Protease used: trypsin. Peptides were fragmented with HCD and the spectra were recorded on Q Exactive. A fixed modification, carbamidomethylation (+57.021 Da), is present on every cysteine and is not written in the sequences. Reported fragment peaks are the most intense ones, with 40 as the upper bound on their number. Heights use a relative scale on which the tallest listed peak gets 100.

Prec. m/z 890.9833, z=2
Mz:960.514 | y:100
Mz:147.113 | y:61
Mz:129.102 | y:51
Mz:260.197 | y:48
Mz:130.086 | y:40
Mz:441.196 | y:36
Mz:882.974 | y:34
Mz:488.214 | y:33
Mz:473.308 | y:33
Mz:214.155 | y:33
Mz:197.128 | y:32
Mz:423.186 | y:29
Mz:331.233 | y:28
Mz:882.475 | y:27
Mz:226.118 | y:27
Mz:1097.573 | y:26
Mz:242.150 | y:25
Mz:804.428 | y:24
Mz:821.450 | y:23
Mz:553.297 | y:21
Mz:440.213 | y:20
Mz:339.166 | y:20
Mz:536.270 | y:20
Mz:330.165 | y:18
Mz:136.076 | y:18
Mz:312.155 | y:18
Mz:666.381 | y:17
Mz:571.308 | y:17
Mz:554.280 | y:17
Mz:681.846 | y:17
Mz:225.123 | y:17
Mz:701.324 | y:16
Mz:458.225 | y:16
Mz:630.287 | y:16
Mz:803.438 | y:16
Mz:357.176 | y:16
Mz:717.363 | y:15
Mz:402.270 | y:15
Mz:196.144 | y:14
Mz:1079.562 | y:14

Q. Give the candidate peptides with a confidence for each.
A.
#1 QLDTLLHPQFDAAALK	near certain, 99%

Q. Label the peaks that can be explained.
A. 960.514 y9; 147.113 y1; 129.102 y1-H2O; 260.197 y2; 130.086 y1-NH3; 441.196 b4-NH3; 882.974 parent-NH3^2+ M+1; 488.214 internal PQFD; 473.308 y5; 214.155 a2; 331.233 y3; 882.475 parent-NH3^2+; 226.118 internal PQ; 1097.573 y10; 242.150 b2; 804.428 b7-NH3; 821.450 b7; 553.297 b5-H2O; 440.213 b4-H2O; 339.166 b3-H2O; 330.165 internal LDT; 312.155 internal LDT-H2O; 666.381 b6-H2O; 571.308 b5; 554.280 b5-NH3; 225.123 b2-NH3; 458.225 b4; 630.287 internal PQFDAA; 803.438 b7-H2O; 357.176 b3; 717.363 b13-NH3^2+; 402.270 y4; 1079.562 y10-H2O